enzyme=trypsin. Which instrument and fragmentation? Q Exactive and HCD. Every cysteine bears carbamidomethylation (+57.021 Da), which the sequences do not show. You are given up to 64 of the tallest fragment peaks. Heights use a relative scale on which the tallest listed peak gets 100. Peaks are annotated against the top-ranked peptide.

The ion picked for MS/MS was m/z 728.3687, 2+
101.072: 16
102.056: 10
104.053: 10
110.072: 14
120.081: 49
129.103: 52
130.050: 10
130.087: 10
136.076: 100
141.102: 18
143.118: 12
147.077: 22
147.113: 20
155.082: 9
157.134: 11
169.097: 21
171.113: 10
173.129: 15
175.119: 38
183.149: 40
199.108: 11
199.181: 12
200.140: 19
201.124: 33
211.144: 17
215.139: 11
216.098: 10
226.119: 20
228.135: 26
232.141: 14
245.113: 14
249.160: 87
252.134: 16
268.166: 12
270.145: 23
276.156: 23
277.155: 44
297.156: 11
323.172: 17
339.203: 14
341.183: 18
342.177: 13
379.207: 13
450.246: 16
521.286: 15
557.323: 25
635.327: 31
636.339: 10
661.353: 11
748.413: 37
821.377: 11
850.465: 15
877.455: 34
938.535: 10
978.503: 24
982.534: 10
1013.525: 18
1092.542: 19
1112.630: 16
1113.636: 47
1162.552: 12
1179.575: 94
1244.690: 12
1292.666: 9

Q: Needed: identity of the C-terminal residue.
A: Arginine, symbol R.

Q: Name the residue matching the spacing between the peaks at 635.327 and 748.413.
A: The step is 113.086; leucine or isoleucine (L/I) has residue mass 113.084 and matches it.

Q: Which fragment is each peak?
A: 175.119 (y_1 +R), 232.141 (y_2 +G), 379.207 (y_3 +F), 450.246 (y_4 +A), 521.286 (y_5 +A), 635.327 (y_6 +N), 748.413 (y_7 +L), 877.455 (y_8 +E), 978.503 (y_9 +T), 1092.542 (y_10 +N), 1179.575 (y_11 +S), 1292.666 (y_12 +L), 277.155 (b_2 +YL), 1162.552 (y_11-NH3), 249.160 (a_2), 173.129 (int LS-CO), 200.140 (int LN-CO), 201.124 (int LS), 216.098 (int NT), 228.135 (int LN), 102.056 (imm. E), 120.081 (imm. F), 136.076 (imm. Y)

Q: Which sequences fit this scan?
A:
  YLSNTELNAAFGR: very high, 99%